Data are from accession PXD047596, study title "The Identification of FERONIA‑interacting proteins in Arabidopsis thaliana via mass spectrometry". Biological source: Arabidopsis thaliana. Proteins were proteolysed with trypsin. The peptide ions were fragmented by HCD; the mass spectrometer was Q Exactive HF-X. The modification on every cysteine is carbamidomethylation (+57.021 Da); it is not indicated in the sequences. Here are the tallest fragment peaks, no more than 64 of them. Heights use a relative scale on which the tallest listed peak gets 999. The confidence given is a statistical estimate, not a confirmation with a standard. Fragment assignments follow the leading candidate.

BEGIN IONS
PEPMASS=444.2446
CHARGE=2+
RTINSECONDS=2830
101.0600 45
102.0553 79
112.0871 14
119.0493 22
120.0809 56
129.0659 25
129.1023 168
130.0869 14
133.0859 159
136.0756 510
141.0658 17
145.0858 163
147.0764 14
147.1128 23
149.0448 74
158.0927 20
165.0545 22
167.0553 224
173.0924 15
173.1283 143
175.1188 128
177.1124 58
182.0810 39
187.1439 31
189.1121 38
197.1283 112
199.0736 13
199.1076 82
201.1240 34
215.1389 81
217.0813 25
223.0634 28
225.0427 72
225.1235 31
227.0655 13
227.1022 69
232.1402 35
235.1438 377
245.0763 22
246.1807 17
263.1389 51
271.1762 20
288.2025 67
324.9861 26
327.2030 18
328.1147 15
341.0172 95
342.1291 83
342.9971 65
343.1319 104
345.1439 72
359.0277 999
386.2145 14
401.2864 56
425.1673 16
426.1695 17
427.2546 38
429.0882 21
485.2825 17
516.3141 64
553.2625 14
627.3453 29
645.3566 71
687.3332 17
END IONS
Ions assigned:
175.12  y1
288.20  y2
401.29  y3
516.31  y4
645.36  y5
158.09  y1-NH3
271.18  y2-NH3
627.35  y5-H2O
225.12  b2-H2O
102.06  a1
215.14  a2
112.09  immonium R-NH3
Leading candidate: ELEDIIR
Confidence: likely